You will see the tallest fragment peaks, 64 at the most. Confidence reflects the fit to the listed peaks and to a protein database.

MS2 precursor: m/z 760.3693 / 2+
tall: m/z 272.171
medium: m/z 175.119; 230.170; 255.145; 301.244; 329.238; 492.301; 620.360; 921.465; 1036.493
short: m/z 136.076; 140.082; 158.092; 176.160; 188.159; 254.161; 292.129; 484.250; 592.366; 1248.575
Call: [+229.1629]-VYQWDDPDPR (99%)
PTMs: a TMT 6/10/11-plex tag on the N-terminus
Calculated mass: 1518.7306 Da
Mass error: -4.3 ppm
Intensity explained: 97%
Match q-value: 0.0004
Organism: Homo sapiens
Observed mass: 1518.724 Da
Stretches of unproven order: W4-D5, P7-D8
Matched peaks: 175.119: y1, 272.171: y2, 484.250: y4, 329.238: b1, 492.301: b2, 620.360: b3, 921.465: b5, 1036.493: b6, 1248.575: b8, 158.092: y1-NH3, 254.161: y2-H2O, 255.145: y2-NH3, 301.244: a1, 592.366: a3, 292.129: internal-YQ, 136.076: Y immonium, 230.170: tag ion

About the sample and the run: Sample from Homo sapiens. Sample conditions: material: lung tissue; clinical group: never-smoker lung adenocarcinoma without EGFR or ALK alteration; extract: tryptic peptides, high-pH reversed-phase fraction, global proteome; fraction: 5. Proteins were proteolysed with trypsin. The spectra come from Q Exactive, and fragmentation was by HCD.